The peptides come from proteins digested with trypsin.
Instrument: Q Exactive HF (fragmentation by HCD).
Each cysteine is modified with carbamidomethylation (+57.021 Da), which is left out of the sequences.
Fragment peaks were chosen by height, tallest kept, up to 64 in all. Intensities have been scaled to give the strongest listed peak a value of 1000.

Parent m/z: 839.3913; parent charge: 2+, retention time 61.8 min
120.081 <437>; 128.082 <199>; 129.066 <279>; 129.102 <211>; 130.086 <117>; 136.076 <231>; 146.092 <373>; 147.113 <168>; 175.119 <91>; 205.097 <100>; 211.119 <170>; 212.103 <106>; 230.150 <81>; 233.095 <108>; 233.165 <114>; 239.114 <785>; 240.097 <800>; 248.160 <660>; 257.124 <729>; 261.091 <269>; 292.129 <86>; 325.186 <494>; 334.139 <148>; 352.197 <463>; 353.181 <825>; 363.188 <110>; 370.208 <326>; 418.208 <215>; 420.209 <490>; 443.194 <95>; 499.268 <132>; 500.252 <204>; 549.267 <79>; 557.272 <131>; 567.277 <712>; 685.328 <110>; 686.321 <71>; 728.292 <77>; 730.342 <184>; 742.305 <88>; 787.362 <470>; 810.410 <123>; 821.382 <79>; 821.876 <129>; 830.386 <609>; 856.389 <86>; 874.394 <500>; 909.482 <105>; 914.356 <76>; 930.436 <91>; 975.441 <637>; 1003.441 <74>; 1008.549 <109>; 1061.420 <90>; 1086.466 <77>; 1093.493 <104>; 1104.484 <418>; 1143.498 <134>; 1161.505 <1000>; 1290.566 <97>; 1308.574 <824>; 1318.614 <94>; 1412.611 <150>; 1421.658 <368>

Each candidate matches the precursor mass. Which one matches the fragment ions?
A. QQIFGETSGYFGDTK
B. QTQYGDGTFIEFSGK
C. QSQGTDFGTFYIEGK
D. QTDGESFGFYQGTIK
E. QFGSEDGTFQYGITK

It is A, QQIFGETSGYFGDTK. b and y ions that find a matching peak: 15 for A, 2 for B, 1 for C, 1 for D and 2 for E.

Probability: 99%
Interpreted peaks: imm F at 120.081, y1-H2O at 129.102, y1-NH3 at 130.086, imm Y at 136.076, y1 at 147.113, internal FG at 205.097, y2-H2O at 230.150, b2-H2O at 239.114, b2-NH3 at 240.097, y2 at 248.160, b2 at 257.124, internal FGE at 334.139, b3-H2O at 352.197, b3-NH3 at 353.181, y3 at 363.188, b3 at 370.208, y4 at 420.209, b4-H2O at 499.268, b4-NH3 at 500.252, y5-H2O at 549.267, b5-NH3 at 557.272, y5 at 567.277, b6-H2O at 685.328, b6-NH3 at 686.321, y6 at 730.342, y7 at 787.362, prec-H2O(2+) at 830.386, y8-H2O at 856.389, y8 at 874.394, b9-H2O at 930.436, y9 at 975.441, y10-H2O at 1086.466, b10-H2O at 1093.493, y10 at 1104.484, y11-H2O at 1143.498, y11 at 1161.505, y12-H2O at 1290.566, y12 at 1308.574, b13-H2O at 1412.611, y13 at 1421.658